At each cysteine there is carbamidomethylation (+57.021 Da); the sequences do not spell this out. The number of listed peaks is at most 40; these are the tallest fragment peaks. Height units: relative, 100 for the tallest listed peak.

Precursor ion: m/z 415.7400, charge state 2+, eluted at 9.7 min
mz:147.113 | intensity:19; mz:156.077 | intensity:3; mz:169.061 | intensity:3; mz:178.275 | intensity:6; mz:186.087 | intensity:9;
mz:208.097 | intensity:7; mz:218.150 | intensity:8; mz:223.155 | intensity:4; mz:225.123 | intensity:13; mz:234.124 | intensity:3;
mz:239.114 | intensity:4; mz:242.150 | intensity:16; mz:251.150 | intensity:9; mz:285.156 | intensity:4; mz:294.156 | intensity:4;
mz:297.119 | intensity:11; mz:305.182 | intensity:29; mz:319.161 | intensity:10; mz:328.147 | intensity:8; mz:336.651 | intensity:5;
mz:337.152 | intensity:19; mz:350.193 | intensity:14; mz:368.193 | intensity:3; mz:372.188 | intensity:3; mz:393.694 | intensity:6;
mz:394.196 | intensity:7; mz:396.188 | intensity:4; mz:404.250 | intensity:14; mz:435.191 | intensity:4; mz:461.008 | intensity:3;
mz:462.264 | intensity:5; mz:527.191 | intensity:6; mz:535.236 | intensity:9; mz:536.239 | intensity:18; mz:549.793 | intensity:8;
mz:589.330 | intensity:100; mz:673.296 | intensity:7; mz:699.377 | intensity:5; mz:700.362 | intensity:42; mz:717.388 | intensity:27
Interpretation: LQGQVSAK
Reliability: 99%
Monoisotopic mass: 829.4658 Da
Precursor error: -0.4 ppm
Matched intensity: 63%
Backbone bonds with an ion: 6 of 7
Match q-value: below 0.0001
Protein match: Kinesin-like protein KIF20A (KIF20A, O95235)
Observed mass: 829.465 Da
Fragment matches: 589.330 y6; 700.362 y7-NH3; 305.182 y3; 717.388 y7; 147.113 y1; 242.150 b2; 404.250 y4; 350.193 y7-H2O²⁺; 225.123 b2-NH3; 186.087 int QG; 218.150 y2; 699.377 y7-H2O; 285.156 int GQV; 372.188 int GQVS

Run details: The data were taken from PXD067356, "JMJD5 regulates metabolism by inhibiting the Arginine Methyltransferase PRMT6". The study's record names Homo sapiens and Mus musculus. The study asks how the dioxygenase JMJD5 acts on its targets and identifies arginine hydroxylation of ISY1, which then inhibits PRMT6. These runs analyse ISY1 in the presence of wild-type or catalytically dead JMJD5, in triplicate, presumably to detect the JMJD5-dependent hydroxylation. Digestion was done with trypsin. The mass spectrometer used was Orbitrap Fusion Lumos, with HCD as the fragmentation method.